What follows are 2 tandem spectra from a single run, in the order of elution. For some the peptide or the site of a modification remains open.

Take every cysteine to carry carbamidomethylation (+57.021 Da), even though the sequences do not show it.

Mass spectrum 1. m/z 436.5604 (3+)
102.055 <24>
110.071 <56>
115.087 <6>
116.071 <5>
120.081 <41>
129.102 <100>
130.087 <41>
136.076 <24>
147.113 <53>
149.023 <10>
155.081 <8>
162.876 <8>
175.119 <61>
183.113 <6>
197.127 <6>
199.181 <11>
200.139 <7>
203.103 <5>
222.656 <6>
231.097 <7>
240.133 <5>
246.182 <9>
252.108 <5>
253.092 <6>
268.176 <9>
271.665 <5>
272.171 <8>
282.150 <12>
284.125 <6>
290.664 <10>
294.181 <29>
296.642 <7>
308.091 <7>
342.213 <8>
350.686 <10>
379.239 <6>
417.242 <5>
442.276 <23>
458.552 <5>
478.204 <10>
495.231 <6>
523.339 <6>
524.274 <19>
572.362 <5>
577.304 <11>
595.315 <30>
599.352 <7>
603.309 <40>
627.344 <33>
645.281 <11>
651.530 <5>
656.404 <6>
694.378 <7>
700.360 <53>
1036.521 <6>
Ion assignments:
ion	m/z
y1	175.119
y3	417.242
y5	603.309
y6	700.360
y6^2+	350.686
b4	495.231
b4-NH3	478.204
int(PGE)	284.125
immonium E	102.055
immonium H	110.071
Candidates: {"KDHNIPGELER": 0.80}
Precursor neutral mass: 1306.659 Da

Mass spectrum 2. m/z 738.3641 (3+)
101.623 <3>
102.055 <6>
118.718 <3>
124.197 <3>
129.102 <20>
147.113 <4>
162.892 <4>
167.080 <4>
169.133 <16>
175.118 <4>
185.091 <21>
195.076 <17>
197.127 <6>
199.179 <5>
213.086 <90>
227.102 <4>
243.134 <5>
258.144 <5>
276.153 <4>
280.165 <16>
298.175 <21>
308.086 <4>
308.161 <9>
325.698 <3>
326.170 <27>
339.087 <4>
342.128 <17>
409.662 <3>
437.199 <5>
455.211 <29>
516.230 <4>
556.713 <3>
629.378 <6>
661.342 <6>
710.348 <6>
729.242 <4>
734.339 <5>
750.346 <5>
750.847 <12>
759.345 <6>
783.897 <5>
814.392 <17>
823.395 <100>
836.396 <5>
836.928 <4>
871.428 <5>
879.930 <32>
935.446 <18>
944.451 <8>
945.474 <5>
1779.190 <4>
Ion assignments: nothing assigned
Candidates: unknown
Precursor neutral mass: 2212.070 Da

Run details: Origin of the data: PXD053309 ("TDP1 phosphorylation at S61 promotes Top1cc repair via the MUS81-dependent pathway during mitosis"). The sample was sourced from Homo sapiens. Anti-FLAG immunoprecipitation of FLAG-TDP1 from MCF-7 cells; gel band reduced (TCEP), alkylated (iodoacetamide), in-gel trypsin digestion, C18 cleanup; label-free LC-MS/MS on a Q Exactive. The proteins underwent trypsin digestion. The spectra come from Q Exactive, and fragmentation was by HCD.